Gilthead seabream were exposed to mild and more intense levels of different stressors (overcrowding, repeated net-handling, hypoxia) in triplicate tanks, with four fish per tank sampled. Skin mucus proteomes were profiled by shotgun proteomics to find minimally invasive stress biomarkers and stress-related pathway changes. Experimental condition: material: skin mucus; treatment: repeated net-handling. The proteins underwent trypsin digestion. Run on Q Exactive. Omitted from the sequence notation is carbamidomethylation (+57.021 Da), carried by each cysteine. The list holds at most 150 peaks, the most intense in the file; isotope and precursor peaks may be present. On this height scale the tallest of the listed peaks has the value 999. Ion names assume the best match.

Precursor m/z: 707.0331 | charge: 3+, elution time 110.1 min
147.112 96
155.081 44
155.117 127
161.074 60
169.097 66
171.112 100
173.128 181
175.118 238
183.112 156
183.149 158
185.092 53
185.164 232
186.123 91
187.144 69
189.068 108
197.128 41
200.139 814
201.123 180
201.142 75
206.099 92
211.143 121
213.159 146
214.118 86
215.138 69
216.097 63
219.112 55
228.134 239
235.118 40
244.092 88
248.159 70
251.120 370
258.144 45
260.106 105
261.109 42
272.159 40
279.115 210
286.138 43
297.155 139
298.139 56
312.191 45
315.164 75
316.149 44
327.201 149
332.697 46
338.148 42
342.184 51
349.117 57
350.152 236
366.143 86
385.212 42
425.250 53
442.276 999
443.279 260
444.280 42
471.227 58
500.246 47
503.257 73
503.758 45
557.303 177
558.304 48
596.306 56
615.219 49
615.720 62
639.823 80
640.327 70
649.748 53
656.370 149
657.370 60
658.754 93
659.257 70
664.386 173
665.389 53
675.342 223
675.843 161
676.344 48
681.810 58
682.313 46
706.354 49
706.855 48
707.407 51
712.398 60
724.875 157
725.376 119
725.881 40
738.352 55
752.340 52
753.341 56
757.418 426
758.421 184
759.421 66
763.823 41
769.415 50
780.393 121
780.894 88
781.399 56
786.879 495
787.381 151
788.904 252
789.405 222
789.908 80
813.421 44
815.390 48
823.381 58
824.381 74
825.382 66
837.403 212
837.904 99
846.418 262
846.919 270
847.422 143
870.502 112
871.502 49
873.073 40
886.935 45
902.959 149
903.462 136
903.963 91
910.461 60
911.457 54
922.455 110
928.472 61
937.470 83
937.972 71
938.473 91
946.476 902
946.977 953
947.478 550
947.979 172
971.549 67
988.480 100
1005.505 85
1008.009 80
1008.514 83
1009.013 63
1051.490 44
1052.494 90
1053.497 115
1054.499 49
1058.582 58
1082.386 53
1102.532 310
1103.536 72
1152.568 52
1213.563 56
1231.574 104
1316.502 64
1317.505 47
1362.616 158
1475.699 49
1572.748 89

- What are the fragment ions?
  175.12 → y1
664.39 → y5
332.70 → y5^2
1005.51 → y8
503.26 → y8^2
596.31 → y10^2
639.82 → y11^2
675.34 → y12^2
724.88 → y13^2
788.90 → y14^2
846.42 → y15^2
902.96 → y16^2
946.48 → y17^2
228.13 → b2
315.16 → b3
928.47 → b9
988.48 → y8-NH3
780.39 → y14-NH3^2
937.47 → y17-H2O^2
297.16 → b3-H2O
298.14 → b3-NH3
910.46 → b9-H2O
200.14 → a2
258.14 → VAS internal
316.15 → SLD internal
201.14 → a2 M+1
503.76 → y8^2 M+1
640.33 → y11^2 M+1
665.39 → y5 M+1
675.84 → y12^2 M+1
676.34 → y12^2 M+2
725.38 → y13^2 M+1
725.88 → y13^2 M+2
780.89 → y14-NH3^2 M+1
781.40 → y14-NH3^2 M+2
789.41 → y14^2 M+1
789.91 → y14^2 M+2
846.92 → y15^2 M+1
847.42 → y15^2 M+2
903.46 → y16^2 M+1
903.96 → y16^2 M+2
911.46 → b9-H2O M+1
937.97 → y17-H2O^2 M+1
938.47 → y17-H2O^2 M+2
946.98 → y17^2 M+1
947.48 → y17^2 M+2
947.98 → y17^2 M+3

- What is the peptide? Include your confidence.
  NISLDQVASSVPEDYIGRR, probability 0.99
Apparently also in the isolation window: MFAVTPLMEPVERDEETK (3+), giving y1 147.11, y2 248.16, b2 279.12, b3 350.15, y9 1102.53, y10 1231.57, y11 1362.62, y12 1475.70, y13 1572.75